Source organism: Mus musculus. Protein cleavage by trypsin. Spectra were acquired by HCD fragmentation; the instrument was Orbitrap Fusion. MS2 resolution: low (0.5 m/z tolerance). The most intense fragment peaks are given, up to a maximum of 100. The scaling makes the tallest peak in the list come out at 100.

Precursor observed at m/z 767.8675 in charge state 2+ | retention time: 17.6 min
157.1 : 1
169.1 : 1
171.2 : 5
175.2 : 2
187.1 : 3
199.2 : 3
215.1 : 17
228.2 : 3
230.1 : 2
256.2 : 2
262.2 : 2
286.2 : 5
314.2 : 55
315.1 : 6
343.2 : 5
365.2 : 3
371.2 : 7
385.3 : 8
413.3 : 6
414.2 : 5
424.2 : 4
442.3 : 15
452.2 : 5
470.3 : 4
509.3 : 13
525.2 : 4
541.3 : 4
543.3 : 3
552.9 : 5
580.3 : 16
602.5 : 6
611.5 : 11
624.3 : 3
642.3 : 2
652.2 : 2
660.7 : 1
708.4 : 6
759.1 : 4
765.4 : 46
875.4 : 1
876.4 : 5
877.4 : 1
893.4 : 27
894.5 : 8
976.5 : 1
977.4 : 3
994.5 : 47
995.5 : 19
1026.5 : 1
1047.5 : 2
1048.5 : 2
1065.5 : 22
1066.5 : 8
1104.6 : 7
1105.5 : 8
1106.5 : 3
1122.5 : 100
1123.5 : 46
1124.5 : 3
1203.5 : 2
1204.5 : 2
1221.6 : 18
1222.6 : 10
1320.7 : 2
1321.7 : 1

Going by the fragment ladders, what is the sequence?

The 2+ precursor at m/z 767.8675 corresponds to a neutral mass of 1533.720 Da.

Reading from the C-terminal end, the y series starts at water plus a proton (19.018):
y1 175.2: +156.2 = R
y2 262.2: +87.0 = S
y3 365.2: +103.0 = C
y5 509.3: +144.1 = a mass that would fit G + S
y6 580.3: +71.0 = A
y7 708.4: +128.1 = K/Q
y8 765.4: +57.0 = G
y9 893.4: +128.0 = K/Q
y10 994.5: +101.1 = T
y11 1065.5: +71.0 = A
y12 1122.5: +57.0 = G
y13 1221.6: +99.1 = V
Step from the last y ion to MH+: 313.1 = unidentified residues

b ions, from the N-terminus, starting at a proton (1.007):
b2 215.1: +214.1 = a mass that would fit D + V, or L/I + T
b3 314.2: +99.1 = V
b4 413.3: +99.1 = V
b5 470.3: +57.0 = G
b6 541.3: +71.0 = A
b? 1026.5: +485.2 = unidentified residues

Combined: {214.1}VVGAT(K/Q)G(K/Q)A{144.1}CSR. These steps give only the mass of each gap.

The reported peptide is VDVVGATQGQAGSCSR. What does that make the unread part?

- VD: calculated 214.095, observed 214.1
- GS: calculated 144.053, observed 144.1
Whole peptide: calculated 1533.721 Da, measured 1533.720.

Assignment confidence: high
Fragment assignments: 175.2 -> y1+, 262.2 -> y2+, 365.2 -> y3+, 509.3 -> y5+, 580.3 -> y6+, 708.4 -> y7+, 765.4 -> y8+, 893.4 -> y9+, 994.5 -> y10+, 1065.5 -> y11+, 1122.5 -> y12+, 1221.6 -> y13+, 611.5 -> y13++, 215.1 -> b2+, 314.2 -> b3+, 413.3 -> b4+, 470.3 -> b5+, 541.3 -> b6+, 1026.5 -> b11+, 875.4 -> y9-H2O+, 876.4 -> y9-NH3+, 976.5 -> y10-H2O+, 977.4 -> y10-NH3+, 1047.5 -> y11-H2O+, 1104.6 -> y12-H2O+, 1105.5 -> y12-NH3+, 624.3 -> b7-H2O+, 187.1 -> a2+, 286.2 -> a3+, 385.3 -> a4+, 442.3 -> a5+, 759.1 -> precursor-H2O++, 877.4 -> y9-NH3+ M+1, 894.5 -> y9+ M+1, 995.5 -> y10+ M+1, 1106.5 -> y12-NH3+ M+1, 1123.5 -> y12+ M+1, 1222.6 -> y13+ M+1